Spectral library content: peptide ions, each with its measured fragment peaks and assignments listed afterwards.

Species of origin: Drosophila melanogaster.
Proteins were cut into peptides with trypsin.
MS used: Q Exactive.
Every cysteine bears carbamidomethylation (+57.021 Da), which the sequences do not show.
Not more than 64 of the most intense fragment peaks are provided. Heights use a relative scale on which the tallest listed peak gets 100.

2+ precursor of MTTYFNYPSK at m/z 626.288
101.070 16
104.053 25 [Imm-M]
110.071 12
112.076 7
120.081 25 [Imm-F]
129.102 22 [y1-H2O]
130.086 6 [y1-NH3]
136.076 24 [Imm-Y]
143.118 6
147.113 16 [y1]
159.091 9
159.113 11
160.079 32
162.091 25
169.133 39
171.076 11
175.119 14
185.092 7
187.108 9
198.088 7
199.181 17
201.124 8
205.101 18 [a2]
215.085 7 [b2-H2O]
216.098 100
217.137 67
234.145 7 [y2]
237.124 7
245.132 56
246.090 19
249.124 23
261.160 31
267.134 18
289.155 15
303.176 13
316.132 12 [b3-H2O]
318.145 20
329.128 7
329.182 5
331.198 35 [y3]
337.148 6
347.137 9
359.173 40
363.167 71
364.148 42
375.198 43
381.176 21
460.220 31
466.275 7
494.205 12
511.236 5
512.216 12
607.293 18
608.269 10
652.316 8
723.341 6
755.380 40 [y6]
854.364 9
918.433 13 [y7]
919.448 9
936.503 6
1019.477 15 [y8]
1064.477 6
1120.517 6 [y9]
Certainty: 99%